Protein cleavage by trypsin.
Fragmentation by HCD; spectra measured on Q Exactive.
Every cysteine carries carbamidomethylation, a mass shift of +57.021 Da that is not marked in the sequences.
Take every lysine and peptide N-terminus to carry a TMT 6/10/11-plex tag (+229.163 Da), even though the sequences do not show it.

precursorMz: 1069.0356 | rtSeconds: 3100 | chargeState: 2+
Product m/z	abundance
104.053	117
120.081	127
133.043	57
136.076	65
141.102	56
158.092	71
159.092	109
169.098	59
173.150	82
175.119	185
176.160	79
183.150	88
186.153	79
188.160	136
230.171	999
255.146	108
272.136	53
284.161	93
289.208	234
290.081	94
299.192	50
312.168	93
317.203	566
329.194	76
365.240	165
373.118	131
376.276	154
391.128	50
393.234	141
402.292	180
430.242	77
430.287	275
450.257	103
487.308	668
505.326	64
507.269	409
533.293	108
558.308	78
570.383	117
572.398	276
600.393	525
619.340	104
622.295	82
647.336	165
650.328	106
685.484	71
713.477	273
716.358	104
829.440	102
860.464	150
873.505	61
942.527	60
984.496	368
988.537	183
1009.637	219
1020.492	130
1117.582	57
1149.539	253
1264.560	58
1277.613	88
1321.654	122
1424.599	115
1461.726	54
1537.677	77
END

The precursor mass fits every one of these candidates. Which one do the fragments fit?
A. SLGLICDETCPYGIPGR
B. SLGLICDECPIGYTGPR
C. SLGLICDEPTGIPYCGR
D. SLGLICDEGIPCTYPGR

B, sequence SLGLICDECPIGYTGPR.

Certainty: 0.99
Identified fragments:
- immonium C(cam), 133.043
- immonium Y, 136.076
- y1-NH3+, 158.092
- y1+, 175.119
- intact tag, 230.171
- y2-NH3+, 255.146
- a1+, 289.208
- internal-EC, 290.081
- y3-NH3+, 312.168
- b1+, 317.203
- y3+, 329.194
- a2+, 402.292
- y4+, 430.242
- b2+, 430.287
- b3+, 487.308
- a4+, 572.398
- b4+, 600.393
- y6+, 650.328
- a5+, 685.484
- b5+, 713.477
- y8+, 860.464
- b6+, 873.505
- b7+, 988.537
- y9+, 1020.492
- b8+, 1117.582
- y10+, 1149.539
- y11+, 1264.560
- b9+, 1277.613
- y12+, 1424.599
- y13+, 1537.677